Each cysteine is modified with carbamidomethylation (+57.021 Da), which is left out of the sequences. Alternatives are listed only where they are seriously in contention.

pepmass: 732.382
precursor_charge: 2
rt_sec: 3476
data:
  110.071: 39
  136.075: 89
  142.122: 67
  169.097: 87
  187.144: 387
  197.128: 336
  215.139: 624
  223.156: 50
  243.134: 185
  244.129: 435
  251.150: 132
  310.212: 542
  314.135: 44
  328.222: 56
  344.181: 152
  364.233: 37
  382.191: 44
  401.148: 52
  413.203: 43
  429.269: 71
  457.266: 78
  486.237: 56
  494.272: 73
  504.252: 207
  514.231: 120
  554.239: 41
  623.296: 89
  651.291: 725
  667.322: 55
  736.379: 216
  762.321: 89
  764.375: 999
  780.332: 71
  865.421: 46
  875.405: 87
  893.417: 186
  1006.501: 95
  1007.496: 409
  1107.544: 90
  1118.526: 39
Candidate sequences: {"ITLEPGDMIHIPAG": "90%"}
Chemical formula: C65H106N16O20S | Intensity explained: 69% | Cleavages seen: 6 of 13 | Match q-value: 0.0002
Identified fragments: 110.071 (imm(H)), 169.097 (internal-PA), 187.144 (a2), 197.128 (b2-18), 215.139 (b2), 223.156 (internal-IH-28), 243.134 (internal-LE), 244.129 (y3), 251.150 (internal-IH), 310.212 (b3-18), 328.222 (b3), 344.181 (internal-TLE), 364.233 (internal-IHI), 382.191 (internal-MIH), 401.148 (internal-PGDM), 429.269 (a4), 457.266 (b4), 494.272 (y5), 504.252 (y10^2), 514.231 (internal-PGDMI), 651.291 (internal-PGDMIH), 1007.496 (y10), 1107.544 (b10), 1118.526 (y11-18)

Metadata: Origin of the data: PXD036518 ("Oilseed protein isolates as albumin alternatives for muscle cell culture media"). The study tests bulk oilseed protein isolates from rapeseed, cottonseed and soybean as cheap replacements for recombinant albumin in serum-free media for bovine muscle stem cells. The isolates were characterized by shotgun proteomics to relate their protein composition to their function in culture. Sample conditions: organism: Glycine max; material: soybean protein isolate; extract: alkaline extraction, acid precipitation, soluble at pH 7.2, ultrafiltration 3 kDa. Proteins were proteolysed with trypsin. Which instrument and fragmentation? Orbitrap Exploris 480 and HCD.